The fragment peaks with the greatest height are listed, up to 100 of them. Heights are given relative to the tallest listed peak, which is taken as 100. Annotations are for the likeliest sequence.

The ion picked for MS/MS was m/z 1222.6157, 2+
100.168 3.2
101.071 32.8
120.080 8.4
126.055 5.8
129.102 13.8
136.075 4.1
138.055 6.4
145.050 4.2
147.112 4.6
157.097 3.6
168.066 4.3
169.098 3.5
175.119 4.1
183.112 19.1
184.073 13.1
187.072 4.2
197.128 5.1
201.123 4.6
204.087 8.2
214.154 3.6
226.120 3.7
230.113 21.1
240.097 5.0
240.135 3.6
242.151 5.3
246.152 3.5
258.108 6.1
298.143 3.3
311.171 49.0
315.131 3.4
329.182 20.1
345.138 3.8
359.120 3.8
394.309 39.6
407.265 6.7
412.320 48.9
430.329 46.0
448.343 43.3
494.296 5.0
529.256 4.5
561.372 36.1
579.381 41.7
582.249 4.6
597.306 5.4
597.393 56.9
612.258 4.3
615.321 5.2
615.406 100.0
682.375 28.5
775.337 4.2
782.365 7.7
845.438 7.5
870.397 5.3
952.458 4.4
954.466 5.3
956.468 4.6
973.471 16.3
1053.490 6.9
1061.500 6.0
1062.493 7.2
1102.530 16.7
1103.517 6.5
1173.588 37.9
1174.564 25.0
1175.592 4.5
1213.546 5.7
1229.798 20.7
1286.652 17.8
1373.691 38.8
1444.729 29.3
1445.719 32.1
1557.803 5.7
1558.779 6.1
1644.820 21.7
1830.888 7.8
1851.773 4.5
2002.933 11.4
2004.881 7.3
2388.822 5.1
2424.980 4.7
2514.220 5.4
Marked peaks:
mz,ion
147.112,y1
407.265,y3
494.296,y4
682.375,y6
845.438,y7
1102.530,y9
1173.588,y10
1286.652,y11
1373.691,y12
1444.729,y13
1557.803,y14
1644.820,y15
1830.888,y17
973.471,y18^2
2002.933,y19
201.123,b2
329.182,b3
129.102,y1-H2O
956.468,y8-NH3
183.112,b2-H2O
311.171,b3-H2O
782.365,b8-H2O
870.397,b9-NH3
359.120,internal-GDGE
101.071,imm(Q)
120.080,imm(F)
136.075,imm(Y)
Matches:
* VTQLGDGESLASLAEQYSTSFLK - 99%
Modifications: none | Monoisotopic mass: 2443.2118 Da | Matched intensity: 37% | Backbone bonds with an ion: 17 of 22 | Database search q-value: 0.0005 | Stretches of unproven order: V1-T2, G7-E8, E15-Q16, S18-T19, F21-L22

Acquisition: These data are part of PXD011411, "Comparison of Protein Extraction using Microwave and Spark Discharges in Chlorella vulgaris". Sampled organism(s): Chlorella vulgaris. The study compares protein extraction from the green alga Chlorella vulgaris by classical microwave treatment and by a self-developed spark discharge (plasma), and looks at protein modifications to judge which method is gentler. Proteins were recovered from the supernatant and the pellet, processed either directly after treatment or after 2 h incubation on ice. Sample conditions: material: whole cells; treatment: spark discharge; extract: pellet; time: directly processed. The proteins underwent trypsin digestion. Instrument: Q Exactive, HCD.